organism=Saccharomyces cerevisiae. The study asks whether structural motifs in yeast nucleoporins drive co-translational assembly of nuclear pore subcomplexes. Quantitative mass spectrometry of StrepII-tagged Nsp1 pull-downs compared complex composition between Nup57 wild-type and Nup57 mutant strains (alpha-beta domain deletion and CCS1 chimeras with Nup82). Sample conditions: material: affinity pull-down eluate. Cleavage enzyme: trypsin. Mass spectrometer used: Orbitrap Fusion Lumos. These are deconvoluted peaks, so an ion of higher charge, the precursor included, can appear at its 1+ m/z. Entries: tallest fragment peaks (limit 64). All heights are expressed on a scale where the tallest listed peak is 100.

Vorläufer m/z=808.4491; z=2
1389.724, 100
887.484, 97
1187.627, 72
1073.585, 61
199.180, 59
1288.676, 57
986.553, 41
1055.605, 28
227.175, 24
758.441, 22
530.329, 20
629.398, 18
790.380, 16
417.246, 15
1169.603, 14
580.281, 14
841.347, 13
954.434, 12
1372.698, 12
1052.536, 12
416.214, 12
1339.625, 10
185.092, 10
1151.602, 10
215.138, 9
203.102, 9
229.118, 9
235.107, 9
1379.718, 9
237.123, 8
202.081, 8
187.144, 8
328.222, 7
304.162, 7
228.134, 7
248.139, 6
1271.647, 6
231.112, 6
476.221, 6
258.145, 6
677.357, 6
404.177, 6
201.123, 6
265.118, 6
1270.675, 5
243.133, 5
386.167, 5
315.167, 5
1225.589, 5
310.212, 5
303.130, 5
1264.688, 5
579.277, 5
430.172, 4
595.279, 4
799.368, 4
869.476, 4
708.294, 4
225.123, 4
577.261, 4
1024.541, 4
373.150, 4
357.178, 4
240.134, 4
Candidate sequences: {"LITTNSVEEVILER": 0.99}
Formula: C70H122N18O25
Share of listed intensity explained: 72%
Backbone bonds with an ion: 11 of 13
Taxon: Saccharomyces cerevisiae
Observed mass: 1614.884 Da
Order not shown by the fragments: E13-R14
Assigned peaks: TT-H2O internal = 185.092, IT-CO internal = 187.144, a2 = 199.180, VE-CO internal = 201.123, NS internal = 202.081, TT internal = 203.102, IT internal = 215.138, LE-H2O internal = 225.123, b2 = 227.175, VE internal = 229.118, LE internal = 243.133, TNS internal = 303.130, y2 = 304.162, b3-H2O = 310.212, b3 = 328.222, TTNS internal = 404.177, y3 = 417.246, y4 = 530.329, y5 = 629.398, y6 = 758.441, y7-H2O = 869.476, y7 = 887.484, y8 = 986.553, y9 = 1073.585, y10 = 1187.627, y11-H2O = 1270.675, y11-NH3 = 1271.647, y11 = 1288.676, y12-NH3 = 1372.698, y12 = 1389.724